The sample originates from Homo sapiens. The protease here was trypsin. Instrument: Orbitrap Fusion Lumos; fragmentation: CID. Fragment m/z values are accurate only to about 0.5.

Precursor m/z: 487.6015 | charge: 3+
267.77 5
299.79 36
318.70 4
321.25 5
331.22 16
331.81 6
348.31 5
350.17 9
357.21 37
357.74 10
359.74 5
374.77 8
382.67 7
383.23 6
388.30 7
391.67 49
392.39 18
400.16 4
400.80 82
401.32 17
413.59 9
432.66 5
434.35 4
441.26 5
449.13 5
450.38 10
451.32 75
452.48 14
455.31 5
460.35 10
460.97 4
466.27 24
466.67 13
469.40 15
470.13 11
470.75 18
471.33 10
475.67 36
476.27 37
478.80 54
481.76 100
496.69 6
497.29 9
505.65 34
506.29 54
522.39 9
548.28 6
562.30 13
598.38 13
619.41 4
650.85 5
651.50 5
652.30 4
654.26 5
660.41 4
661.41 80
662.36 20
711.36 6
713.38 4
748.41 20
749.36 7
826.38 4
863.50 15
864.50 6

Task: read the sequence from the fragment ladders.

The neutral mass is 1459.783 Da for the 3+ precursor at m/z 487.6015.

We read the y series from the C-terminus, starting from water plus a proton (19.018):
y1 451.32: +432.30 = K(+304.21)
y2 598.38: +147.06 = possibly F, or M(+15.99)
y3 713.38: +115.00 = D
MH+ exceeds the last y ion by 747.41, corresponding to a stretch of undetermined residues

The b ladder begins at 1.007 (a proton) and is read from the N-terminus:
b? 562.30: +561.29 = a gap (could be A + W, or C(+57.02) + P, or E + Q, or R + T, after taking off the terminal +304.21, in either order)
b? 661.41: +99.11 = V
b? 748.41: +87.00 = S
b? 863.50: +115.09 = D
Spacing between the final b ion and MH+ minus water: 579.28 = a gap (could be F + K(+304.21), or K(+304.21) + M(+15.99), in either order)

Partial sequence: [561.29 Da]VSD[147.06 Da]K[+304.2071].

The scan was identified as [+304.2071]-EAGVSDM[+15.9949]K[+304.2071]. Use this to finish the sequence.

[+304.2071]-EAG weighs 561.308, for the gap of 561.29.
M[+15.9949] weighs 147.035, for the gap of 147.06.
Its calculated mass is 1459.784 Da, and the precursor gives 1459.783.

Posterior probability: 0.99
Fragment ions: 451.32: y_1, 598.38: y_2, 299.79: y_2++, 713.38: y_3, 357.21: y_3++, 400.80: y_4++, 450.38: y_5++, 478.80: y_6++, 562.30: b_3, 661.41: b_4, 331.22: b_4++, 748.41: b_5, 374.77: b_5++, 863.50: b_6, 505.65: b_7++, 481.76: parent-H2O+++, 452.48: y_1 iso1, 662.36: b_4 iso1, 749.36: b_5 iso1, 864.50: b_6 iso1